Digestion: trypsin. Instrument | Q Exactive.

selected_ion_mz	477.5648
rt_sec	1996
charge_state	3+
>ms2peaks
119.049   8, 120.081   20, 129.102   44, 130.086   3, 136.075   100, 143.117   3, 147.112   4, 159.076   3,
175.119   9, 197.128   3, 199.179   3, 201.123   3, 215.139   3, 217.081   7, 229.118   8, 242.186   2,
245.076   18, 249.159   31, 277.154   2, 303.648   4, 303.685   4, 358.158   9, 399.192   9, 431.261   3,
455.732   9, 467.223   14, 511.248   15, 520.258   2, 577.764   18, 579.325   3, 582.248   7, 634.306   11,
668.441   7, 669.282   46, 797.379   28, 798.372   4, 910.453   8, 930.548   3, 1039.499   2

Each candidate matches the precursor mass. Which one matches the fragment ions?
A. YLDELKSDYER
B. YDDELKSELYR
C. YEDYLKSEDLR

A = YLDELKSDYER.

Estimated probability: 0.99
Assignments: 175.119 [y1] | 467.223 [y3] | 582.248 [y4] | 669.282 [y5] | 797.379 [y6] | 399.192 [y6^2] | 910.453 [y7] | 455.732 [y7^2] | 1039.499 [y8] | 520.258 [y8^2] | 577.764 [y9^2] | 277.154 [b2] | 634.306 [b5] | 511.248 [y8-18^2] | 249.159 [a2] | 201.123 [int. LD-28] | 217.081 [int. DE-28] | 229.118 [int. LD] | 242.186 [int. LK] | 245.076 [int. DE] | 358.158 [int. LDE] | 136.075 [imm. Y]